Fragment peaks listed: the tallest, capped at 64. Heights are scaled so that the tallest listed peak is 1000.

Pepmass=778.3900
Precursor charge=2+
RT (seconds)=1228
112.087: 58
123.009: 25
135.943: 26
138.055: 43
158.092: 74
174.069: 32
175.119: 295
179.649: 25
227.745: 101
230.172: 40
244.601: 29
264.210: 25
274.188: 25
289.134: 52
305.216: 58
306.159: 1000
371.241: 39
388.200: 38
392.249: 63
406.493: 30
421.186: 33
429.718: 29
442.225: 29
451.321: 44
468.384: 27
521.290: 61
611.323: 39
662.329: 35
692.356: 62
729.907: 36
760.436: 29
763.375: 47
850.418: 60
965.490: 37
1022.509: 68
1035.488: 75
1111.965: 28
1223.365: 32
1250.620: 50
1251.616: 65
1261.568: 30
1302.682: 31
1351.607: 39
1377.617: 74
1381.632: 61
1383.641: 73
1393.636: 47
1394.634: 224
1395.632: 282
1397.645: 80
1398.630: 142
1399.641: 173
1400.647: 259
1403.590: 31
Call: (tmtpro)-SEGNTTAGLDMR 0.99
Formula: C56[13C]7H107N17[15N]2O24S
Calculated mass: 1554.7633 Da
Share of listed intensity explained: 47%
Cleavages seen: 10 of 11
Species: Homo sapiens
Termini: one end was not made by the enzyme
Order not shown by the fragments: G3-N4
Peak annotations: 175.119 -> y1+ | 306.159 -> y2+ | 421.186 -> y3+ | 662.329 -> y6+ | 763.375 -> y7+ | 1035.488 -> y10+ | 392.249 -> b1+ | 521.290 -> b2+ | 692.356 -> b4+ | 965.490 -> b7+ | 1022.509 -> b8+ | 1250.620 -> b10+ | 158.092 -> y1-NH3+ | 289.134 -> y2-NH3+ | 112.087 -> imm R-NH3 | 305.216 -> intact tag | 1251.616 -> b10+ M+1

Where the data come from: Taxonomy: Homo sapiens. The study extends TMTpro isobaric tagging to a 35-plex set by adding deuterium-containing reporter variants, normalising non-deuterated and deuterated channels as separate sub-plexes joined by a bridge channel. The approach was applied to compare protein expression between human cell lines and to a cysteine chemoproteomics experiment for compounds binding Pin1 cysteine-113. Peptides were generated by digestion with trypsin. Fragmented using HCD.